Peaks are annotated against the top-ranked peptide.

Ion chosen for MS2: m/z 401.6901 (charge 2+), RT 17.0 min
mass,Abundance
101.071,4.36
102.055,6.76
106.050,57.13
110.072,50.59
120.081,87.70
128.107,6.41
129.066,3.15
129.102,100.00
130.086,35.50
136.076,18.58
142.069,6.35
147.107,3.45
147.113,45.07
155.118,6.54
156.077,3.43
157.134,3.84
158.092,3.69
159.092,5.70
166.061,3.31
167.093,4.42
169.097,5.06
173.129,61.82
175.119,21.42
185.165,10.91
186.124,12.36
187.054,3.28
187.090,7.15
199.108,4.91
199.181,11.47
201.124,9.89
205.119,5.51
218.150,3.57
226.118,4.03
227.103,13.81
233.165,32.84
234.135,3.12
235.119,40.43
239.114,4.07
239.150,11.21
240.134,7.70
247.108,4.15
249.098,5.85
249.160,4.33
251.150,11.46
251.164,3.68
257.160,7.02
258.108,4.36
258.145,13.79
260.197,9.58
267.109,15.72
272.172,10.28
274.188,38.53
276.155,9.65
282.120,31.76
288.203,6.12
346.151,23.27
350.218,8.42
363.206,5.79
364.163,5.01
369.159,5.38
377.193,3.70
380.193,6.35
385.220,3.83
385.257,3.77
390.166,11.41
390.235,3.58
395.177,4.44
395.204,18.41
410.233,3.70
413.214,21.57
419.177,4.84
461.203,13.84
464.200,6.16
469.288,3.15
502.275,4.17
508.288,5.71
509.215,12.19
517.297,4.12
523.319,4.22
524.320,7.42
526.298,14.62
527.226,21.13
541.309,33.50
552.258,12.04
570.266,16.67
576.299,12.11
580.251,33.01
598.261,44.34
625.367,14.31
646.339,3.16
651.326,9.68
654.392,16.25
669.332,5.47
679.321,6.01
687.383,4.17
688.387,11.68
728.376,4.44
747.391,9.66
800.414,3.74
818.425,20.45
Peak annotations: 102.06 = imm(E), 106.05 = y1, 110.07 = imm(H), 136.08 = imm(Y), 205.12 = y2, 235.12 = b2, 258.15 = y3-H2O, 276.16 = y3, 346.15 = b3-H2O, 364.16 = b3, 390.17 = int(PEY), 461.20 = int(PEYA), 509.22 = b4-H2O, 527.23 = b4, 570.27 = a5, 580.25 = b5-H2O, 598.26 = b5, 679.32 = b6-H2O
Interpretation: HPEYAVS
Match probability: 95%
Modifications: none; Chemical formula: C36H51N9O12; Monoisotopic mass: 801.3657 Da; Precursor mass error: -0.1 ppm; Share of listed intensity explained: 28%; Source protein: Albumin (ALB, P02769); Protein positions: 361-367; Organism: Bos taurus; Neutral mass: 801.366 Da; Specificity: one end was not made by the enzyme; Residues the ladder does not order: H1-P2

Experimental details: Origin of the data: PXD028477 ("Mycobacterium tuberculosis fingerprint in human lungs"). Organisms in this study: Homo sapiens and Mycobacterium tuberculosis H37Rv. Recorded for this sample: material: exhaled breath condensate; extract: total protein, trypsin digest. Digest: trypsin. Measured on Q Exactive HF-X.